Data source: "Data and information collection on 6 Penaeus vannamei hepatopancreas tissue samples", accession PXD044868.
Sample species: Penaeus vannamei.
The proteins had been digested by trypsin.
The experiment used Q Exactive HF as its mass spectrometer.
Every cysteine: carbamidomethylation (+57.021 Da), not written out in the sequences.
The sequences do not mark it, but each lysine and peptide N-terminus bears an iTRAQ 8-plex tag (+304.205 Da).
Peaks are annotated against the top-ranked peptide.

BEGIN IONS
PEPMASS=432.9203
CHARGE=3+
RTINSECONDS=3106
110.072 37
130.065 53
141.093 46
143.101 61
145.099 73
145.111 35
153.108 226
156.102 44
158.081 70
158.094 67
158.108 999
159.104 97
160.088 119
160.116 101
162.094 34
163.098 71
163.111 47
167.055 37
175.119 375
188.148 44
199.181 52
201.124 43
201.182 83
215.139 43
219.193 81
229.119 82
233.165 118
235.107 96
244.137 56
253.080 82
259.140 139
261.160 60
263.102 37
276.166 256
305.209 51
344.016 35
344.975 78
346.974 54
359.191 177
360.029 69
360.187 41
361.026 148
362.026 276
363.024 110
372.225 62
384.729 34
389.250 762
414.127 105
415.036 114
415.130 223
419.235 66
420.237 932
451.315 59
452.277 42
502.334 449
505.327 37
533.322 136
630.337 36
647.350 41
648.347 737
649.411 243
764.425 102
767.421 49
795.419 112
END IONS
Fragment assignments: y1-NH3+ = 158.094 | y1+ = 175.119 | internal LD-CO = 201.124 | internal LT = 215.139 | internal LD = 229.119 | internal FL-CO = 233.165 | internal DF-CO = 235.107 | y2-NH3+ = 259.140 | internal FL = 261.160 | internal DF = 263.102 | y2+ = 276.166 | y3-NH3+ = 372.225 | y3+ = 389.250 | b1+ = 420.237 | y4+ = 502.334 | a2+ = 505.327 | b2+ = 533.322 | b3-H2O+ = 630.337 | b3+ = 648.347 | y5+ = 649.411 | y6+ = 764.425 | a4+ = 767.421 | b4+ = 795.419
Ranked matches:
- DLDFLLTR	confident, 99%
Modified residues: only the fixed ones
Elemental formula: C52[13C]7H97N14[15N]O17
Theoretical neutral mass: 1295.7392 Da
Precursor error: -0.1 ppm
Matched intensity: 54%
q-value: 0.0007
From protein: Putative fatty aldehyde dehydrogenase-like (C7M84_006537, A0A423TET4)
Residues: 70-77
Organism: Penaeus vannamei
Measured neutral mass: 1295.739 Da
Residues the ladder does not order: none